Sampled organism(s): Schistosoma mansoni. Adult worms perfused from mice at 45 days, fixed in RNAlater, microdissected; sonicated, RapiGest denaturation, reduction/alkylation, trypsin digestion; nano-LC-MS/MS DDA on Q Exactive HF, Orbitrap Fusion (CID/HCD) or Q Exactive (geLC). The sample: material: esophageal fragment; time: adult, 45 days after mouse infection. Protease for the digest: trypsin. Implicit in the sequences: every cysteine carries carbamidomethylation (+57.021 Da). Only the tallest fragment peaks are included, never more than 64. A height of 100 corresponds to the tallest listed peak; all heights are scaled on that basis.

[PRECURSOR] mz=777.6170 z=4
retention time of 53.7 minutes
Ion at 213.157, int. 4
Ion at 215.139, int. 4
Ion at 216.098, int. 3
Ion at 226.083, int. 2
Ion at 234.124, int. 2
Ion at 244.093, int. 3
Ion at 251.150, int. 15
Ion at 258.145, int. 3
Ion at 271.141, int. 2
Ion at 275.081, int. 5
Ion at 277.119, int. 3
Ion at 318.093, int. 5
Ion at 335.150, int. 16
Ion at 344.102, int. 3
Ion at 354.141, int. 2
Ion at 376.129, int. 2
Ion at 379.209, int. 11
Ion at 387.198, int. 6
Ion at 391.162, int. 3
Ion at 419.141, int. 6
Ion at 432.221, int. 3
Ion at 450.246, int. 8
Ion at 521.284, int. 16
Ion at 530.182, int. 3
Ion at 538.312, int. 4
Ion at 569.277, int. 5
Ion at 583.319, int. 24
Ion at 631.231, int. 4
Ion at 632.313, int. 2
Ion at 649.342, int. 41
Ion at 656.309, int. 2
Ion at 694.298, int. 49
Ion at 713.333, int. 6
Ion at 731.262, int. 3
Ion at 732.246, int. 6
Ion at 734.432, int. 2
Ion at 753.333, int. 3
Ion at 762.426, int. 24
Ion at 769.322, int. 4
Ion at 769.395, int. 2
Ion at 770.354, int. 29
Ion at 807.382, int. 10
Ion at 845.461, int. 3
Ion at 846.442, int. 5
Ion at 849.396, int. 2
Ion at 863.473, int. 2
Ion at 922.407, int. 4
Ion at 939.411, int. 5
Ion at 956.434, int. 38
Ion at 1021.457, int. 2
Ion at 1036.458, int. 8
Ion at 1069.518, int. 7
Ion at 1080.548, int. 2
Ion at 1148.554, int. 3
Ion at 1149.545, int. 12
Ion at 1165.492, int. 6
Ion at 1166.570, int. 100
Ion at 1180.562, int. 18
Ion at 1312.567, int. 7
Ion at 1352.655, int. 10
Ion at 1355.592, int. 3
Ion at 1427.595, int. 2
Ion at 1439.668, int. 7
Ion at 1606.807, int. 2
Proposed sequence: LHQAAQITSDDITNCSWPIWGGSHNGNK
Est. probability: 99%
Mods: only the fixed ones | Precursor error: +2.4 ppm | Intensity explained: 66% | Cleavages seen: 17 of 27 | Source protein: LLGL domain-containing protein (A0A5K4FD99) | Protein positions: 557-584 | Protein's organism: Schistosoma mansoni
Interpreted peaks: [(215.139, "int. IT"), (216.098, "int. TN"), (251.150, "b2"), (271.141, "int. QAA"), (275.081, "int. NC"), (318.093, "int. SDD"), (376.129, "int. TNC"), (379.209, "b3"), (419.141, "int. TSDD"), (432.221, "y4"), (450.246, "b4"), (521.284, "b5"), (569.277, "y5"), (632.313, "b6-NH3"), (649.342, "b6"), (656.309, "y6"), (713.333, "y7"), (734.432, "a7"), (753.333, "y8-NH3"), (762.426, "b7"), (770.354, "y8"), (845.461, "b8-H2O"), (846.442, "b8-NH3"), (863.473, "b8"), (939.411, "y9-NH3"), (956.434, "y9"), (1069.518, "y10"), (1148.554, "y11-H2O"), (1149.545, "y11-NH3"), (1166.570, "y11"), (1180.562, "b11"), (1352.655, "y12")]